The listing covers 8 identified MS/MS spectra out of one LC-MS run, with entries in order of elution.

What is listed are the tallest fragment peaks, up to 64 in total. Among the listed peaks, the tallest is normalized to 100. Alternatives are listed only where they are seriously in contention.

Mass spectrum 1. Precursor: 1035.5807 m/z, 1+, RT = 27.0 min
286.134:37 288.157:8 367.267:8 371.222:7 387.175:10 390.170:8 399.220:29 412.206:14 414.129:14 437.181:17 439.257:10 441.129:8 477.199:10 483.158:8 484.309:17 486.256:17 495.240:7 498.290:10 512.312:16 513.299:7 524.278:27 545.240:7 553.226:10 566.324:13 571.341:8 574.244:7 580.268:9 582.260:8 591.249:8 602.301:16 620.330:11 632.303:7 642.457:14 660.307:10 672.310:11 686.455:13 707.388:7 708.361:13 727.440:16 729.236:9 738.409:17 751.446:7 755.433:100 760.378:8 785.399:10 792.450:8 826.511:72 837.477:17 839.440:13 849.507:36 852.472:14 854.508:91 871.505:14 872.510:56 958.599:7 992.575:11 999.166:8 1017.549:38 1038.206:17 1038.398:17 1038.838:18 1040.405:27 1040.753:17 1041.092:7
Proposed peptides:
- GEVLISRVY	99%
Theoretical neutral mass: 1034.5760 Da | Neutral mass: 1034.573 Da | Residues the ladder does not order: G1-E2, S6-R7
Explained peaks: 286.134 [b3], 371.222 [a4], 399.220 [b4], 484.309 [a5], 512.312 [b5], 524.278 [y4], 620.330 [y5-NH3], 727.440 [a7], 738.409 [b7-NH3], 755.433 [b7], 826.511 [a8], 837.477 [b8-NH3], 849.507 [y7], 854.508 [b8], 1017.549 [precursor-H2O]

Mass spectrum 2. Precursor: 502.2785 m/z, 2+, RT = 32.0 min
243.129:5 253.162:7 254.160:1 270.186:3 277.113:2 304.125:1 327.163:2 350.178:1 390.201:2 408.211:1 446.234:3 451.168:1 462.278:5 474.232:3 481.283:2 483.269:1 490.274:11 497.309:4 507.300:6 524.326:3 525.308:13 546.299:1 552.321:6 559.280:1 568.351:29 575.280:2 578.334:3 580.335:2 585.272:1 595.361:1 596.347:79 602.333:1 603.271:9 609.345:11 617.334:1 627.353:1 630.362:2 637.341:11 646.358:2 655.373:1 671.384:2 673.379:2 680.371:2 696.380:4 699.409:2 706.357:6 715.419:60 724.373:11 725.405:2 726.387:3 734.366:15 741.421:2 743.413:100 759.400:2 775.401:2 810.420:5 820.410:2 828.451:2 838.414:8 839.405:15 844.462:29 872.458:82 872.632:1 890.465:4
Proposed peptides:
- IRPGTAFEL	99%
Theoretical neutral mass: 1002.5498 Da | Neutral mass: 1002.542 Da | Residues the ladder does not order: P3-T5
Explained peaks: 243.129 [y2-H2O], 253.162 [b2-NH3], 254.160 [int. RP], 270.186 [b2], 277.113 [int. FE], 327.163 [int. PGTA], 390.201 [y3-H2O], 408.211 [y3], 474.232 [int. PGTAF], 497.309 [a5], 507.300 [b5-H2O], 525.308 [b5], 568.351 [a6], 578.334 [b6-H2O], 596.347 [b6], 603.271 [int. PGTAFE], 715.419 [a7], 725.405 [b7-H2O], 726.387 [b7-NH3], 734.366 [y7], 743.413 [b7], 844.462 [a8], 872.458 [b8], 890.465 [y8]

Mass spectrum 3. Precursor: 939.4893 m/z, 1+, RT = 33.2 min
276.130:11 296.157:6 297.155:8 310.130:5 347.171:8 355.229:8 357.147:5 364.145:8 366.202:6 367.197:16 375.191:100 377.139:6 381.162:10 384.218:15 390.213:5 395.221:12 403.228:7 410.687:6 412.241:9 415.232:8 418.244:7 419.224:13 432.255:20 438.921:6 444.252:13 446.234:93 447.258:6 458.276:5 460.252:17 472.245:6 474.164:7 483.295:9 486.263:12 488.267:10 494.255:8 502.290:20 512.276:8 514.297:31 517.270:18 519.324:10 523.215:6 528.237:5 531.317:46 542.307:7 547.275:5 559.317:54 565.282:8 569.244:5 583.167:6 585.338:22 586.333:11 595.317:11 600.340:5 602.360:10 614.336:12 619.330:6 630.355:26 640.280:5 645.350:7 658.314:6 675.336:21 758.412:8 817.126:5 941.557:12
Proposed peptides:
- VFQALAQY	99%
Theoretical neutral mass: 938.4862 Da | Neutral mass: 938.482 Da | Residues the ladder does not order: V1-Q3
Explained peaks: 310.130 [y2], 347.171 [int. FQA], 375.191 [b3], 384.218 [int. QALA], 418.244 [a4], 446.234 [b4], 460.252 [int. FQAL], 494.255 [y4], 531.317 [a5], 559.317 [b5], 565.282 [y5], 602.360 [a6], 630.355 [b6], 758.412 [b7]

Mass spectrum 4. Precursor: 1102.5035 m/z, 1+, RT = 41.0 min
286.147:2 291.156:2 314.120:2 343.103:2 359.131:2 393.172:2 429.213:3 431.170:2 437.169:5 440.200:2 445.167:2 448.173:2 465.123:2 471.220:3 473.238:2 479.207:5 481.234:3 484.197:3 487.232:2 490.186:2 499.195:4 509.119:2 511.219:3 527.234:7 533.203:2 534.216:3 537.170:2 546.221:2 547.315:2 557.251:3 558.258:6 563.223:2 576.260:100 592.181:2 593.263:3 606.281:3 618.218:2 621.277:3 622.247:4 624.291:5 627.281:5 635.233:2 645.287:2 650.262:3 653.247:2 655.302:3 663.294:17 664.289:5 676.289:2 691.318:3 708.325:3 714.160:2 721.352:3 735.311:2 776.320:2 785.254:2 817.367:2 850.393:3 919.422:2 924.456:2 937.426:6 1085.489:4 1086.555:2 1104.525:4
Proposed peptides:
- YYLSPPESF	99%
Theoretical neutral mass: 1101.5019 Da | Neutral mass: 1101.496 Da | Residues the ladder does not order: Y1-L3
Explained peaks: 479.207 [y4], 527.234 [b4], 558.258 [y5-H2O], 576.260 [y5], 606.281 [b5-H2O], 624.291 [b5], 645.287 [y6-H2O], 663.294 [y6], 664.289 [y6 M+1], 721.352 [b6], 850.393 [b7], 919.422 [b8-H2O], 937.426 [b8], 1085.489 [precursor-NH3]

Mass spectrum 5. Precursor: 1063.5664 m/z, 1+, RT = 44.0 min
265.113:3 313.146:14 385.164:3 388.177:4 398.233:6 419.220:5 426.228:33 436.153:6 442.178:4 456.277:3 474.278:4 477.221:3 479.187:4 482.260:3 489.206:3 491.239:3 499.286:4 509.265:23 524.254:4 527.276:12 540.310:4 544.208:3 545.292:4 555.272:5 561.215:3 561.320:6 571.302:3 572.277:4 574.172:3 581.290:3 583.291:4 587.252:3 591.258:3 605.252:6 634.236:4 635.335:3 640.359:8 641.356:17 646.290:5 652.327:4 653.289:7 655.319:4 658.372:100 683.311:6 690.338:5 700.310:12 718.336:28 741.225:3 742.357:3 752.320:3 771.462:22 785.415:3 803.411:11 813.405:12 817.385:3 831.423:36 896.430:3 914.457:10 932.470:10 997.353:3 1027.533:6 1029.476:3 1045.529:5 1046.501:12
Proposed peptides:
- EYLPSQITI	99%
Theoretical neutral mass: 1062.5597 Da | Neutral mass: 1062.559 Da | Residues the ladder does not order: E1-Y2
Explained peaks: 265.113 [a2], 313.146 [int. PSQ], 426.228 [int. LPSQ], 456.277 [y4-H2O], 474.278 [y4], 527.276 [int. PSQIT], 561.320 [y5], 572.277 [b5-H2O], 640.359 [y6-H2O], 641.356 [y6-NH3], 658.372 [y6], 690.338 [a6], 700.310 [b6-H2O], 718.336 [b6], 771.462 [y7], 813.405 [b7-H2O], 831.423 [b7], 914.457 [b8-H2O], 932.470 [b8], 1045.529 [precursor-H2O]

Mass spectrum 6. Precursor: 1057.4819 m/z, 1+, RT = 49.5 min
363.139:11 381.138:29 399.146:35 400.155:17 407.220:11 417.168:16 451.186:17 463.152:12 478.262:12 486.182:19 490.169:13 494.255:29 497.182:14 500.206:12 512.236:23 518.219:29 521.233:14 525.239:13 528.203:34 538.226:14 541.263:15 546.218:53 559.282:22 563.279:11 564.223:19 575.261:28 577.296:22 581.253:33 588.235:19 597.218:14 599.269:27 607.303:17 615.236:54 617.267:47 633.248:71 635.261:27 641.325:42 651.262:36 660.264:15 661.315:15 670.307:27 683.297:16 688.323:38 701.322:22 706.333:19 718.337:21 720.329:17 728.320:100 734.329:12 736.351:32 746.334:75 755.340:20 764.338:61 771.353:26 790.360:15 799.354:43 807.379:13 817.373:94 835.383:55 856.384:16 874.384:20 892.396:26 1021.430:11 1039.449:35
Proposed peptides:
- EEGTFSLAGF	99%
Theoretical neutral mass: 1056.4764 Da | Neutral mass: 1056.475 Da | Residues the ladder does not order: E1-T4
Explained peaks: 407.220 [y4], 494.255 [y5], 546.218 [b5-H2O], 564.223 [b5], 633.248 [b6-H2O], 641.325 [y6], 651.262 [b6], 736.351 [a7], 746.334 [b7-H2O], 764.338 [b7], 807.379 [a8], 817.373 [b8-H2O], 835.383 [b8], 874.384 [b9-H2O], 892.396 [b9], 1039.449 [precursor-H2O]

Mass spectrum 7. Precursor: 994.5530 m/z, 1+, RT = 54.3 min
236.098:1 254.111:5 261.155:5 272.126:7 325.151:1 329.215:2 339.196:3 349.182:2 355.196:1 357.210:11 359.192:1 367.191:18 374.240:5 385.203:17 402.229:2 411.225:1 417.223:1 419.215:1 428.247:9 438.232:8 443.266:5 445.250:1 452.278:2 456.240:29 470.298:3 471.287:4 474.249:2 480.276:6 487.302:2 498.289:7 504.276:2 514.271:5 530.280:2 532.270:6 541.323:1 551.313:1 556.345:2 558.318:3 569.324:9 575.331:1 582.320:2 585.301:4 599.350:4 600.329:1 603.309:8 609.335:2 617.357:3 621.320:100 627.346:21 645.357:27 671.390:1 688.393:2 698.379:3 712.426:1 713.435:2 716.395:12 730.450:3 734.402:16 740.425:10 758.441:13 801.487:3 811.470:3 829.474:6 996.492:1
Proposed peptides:
- IFIPSSIAF	99%
Theoretical neutral mass: 993.5535 Da | Neutral mass: 993.546 Da | Residues the ladder does not order: I1-F2
Explained peaks: 254.111 [int. PSS-H2O], 261.155 [b2], 272.126 [int. PSS], 359.192 [int. SSIA], 374.240 [b3], 385.203 [int. IPSS], 419.215 [y4-H2O], 456.240 [int. PSSIA], 471.287 [b4], 558.318 [b5], 603.309 [y6-H2O], 617.357 [a6], 621.320 [y6], 627.346 [b6-H2O], 645.357 [b6], 716.395 [y7-H2O], 730.450 [a7], 734.402 [y7], 740.425 [b7-H2O], 758.441 [b7], 801.487 [a8], 811.470 [b8-H2O], 829.474 [b8]

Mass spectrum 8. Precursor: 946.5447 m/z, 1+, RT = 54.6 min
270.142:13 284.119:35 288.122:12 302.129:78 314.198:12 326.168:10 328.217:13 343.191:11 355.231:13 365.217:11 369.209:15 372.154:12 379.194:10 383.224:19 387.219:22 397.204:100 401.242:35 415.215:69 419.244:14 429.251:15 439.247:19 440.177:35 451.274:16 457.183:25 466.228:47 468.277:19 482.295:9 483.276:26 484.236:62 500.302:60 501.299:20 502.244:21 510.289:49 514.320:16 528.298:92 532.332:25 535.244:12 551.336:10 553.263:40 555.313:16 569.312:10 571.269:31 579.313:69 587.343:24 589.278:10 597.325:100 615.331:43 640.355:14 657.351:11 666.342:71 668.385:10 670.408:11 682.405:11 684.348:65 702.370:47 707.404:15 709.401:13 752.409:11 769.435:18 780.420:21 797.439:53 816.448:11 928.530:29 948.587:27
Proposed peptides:
- AETLLSSLL	99%
Theoretical neutral mass: 945.5383 Da | Neutral mass: 945.537 Da | Residues the ladder does not order: A1-T3
Explained peaks: 302.129 [b3], 328.217 [int. TLL], 387.219 [a4], 397.204 [b4-H2O], 401.242 [y4-H2O], 415.215 [b4], 419.244 [y4], 500.302 [a5], 501.299 [a5 M+1], 510.289 [b5-H2O], 514.320 [y5-H2O], 528.298 [b5], 532.332 [y5], 587.343 [a6], 597.325 [b6-H2O], 615.331 [b6], 684.348 [b7-H2O], 702.370 [b7], 797.439 [b8-H2O], 928.530 [precursor-H2O]

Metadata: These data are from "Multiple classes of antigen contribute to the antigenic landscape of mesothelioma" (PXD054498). Sample organism: Homo sapiens. The sample: material: pleural effusion cells; clinical group: epithelioid malignant pleural mesothelioma; extract: HLA class I peptides (W6/32 immunoprecipitation). The peptides went into the measurement without being digested by a protease. The spectra were recorded on Bruker Daltonics timsTOF series.